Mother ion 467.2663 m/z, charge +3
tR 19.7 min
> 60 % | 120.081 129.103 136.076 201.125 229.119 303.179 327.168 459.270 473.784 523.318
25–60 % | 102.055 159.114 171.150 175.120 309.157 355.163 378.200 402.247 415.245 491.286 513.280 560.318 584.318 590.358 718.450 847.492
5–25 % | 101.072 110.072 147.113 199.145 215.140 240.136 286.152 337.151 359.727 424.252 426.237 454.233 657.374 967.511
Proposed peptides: {"(-18.01)-EGSVVVEKVLSSGK": 0.65}
Precursor neutral mass: 1398.777 Da
Peaks accounted for:
y1-H2O	129.103
y10(2+)	523.318
y9(2+)	473.784
a4	327.168
y8	847.492
y5	491.286
y6	590.358
y4	378.200
y7	718.450
b4	355.163
E immonium	102.055
y8-H2O(2+)	415.245
y8(2+)	424.252
y7(2+)	359.727
b5	454.233
b4-H2O	337.151
y1	147.113
a5	426.237

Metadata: Source organism: Acididesulfobacillus acetoxydans. Proteins were proteolysed with trypsin. Fragmentation was carried out by HCD, with Orbitrap Exploris 480 as the instrument.